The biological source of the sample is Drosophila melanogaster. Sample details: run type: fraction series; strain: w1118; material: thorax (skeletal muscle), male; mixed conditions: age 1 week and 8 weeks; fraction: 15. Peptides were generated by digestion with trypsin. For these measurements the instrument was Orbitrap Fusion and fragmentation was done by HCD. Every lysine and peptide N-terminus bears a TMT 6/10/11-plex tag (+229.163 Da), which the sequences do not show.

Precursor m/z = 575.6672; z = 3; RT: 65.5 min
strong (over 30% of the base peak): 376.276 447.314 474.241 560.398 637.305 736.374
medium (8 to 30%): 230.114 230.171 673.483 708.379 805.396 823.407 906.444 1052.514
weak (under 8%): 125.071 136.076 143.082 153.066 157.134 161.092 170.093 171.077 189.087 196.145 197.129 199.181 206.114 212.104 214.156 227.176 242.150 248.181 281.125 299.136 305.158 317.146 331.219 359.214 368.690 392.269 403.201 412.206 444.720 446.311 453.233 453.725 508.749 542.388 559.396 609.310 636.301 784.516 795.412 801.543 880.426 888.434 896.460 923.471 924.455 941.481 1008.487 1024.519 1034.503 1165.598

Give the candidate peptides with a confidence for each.
EDYVSTQIIAK
Confidence: 0.99
Other possibilities: none

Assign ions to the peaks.
immonium Y (136.076) | int(ST-CO) (161.092) | int(ST-H2O) (171.077) | int(ST) (189.087) | int(II-CO) (199.181) | int(TQ-H2O) (212.104) | int(QI-CO) (214.156) | int(II) (227.176) | int(TQ) (230.114) | cleaved tag (230.171) | int(QI) (242.150) | int(STQ-H2O) (299.136) | int(STQ) (317.146) | a1 (331.219) | b1 (359.214) | y1 (376.276) | y2 (447.314) | b2 (474.241) | y3-H2O (542.388) | y3 (560.398) | a3 (609.310) | b3 (637.305) | y4 (673.483) | a4 (708.379) | b4 (736.374) | y5-NH3 (784.516) | a5 (795.412) | y5 (801.543) | b5-H2O (805.396) | b5 (823.407) | a6 (896.460) | b6-H2O (906.444) | b6 (924.455) | a7 (1024.519) | b7-H2O (1034.503) | b7 (1052.514) | b8 (1165.598)

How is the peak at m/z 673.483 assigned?
Assignment for m/z 673.483: y4, i.e. the last 4 residues (IIAK), charge 1+.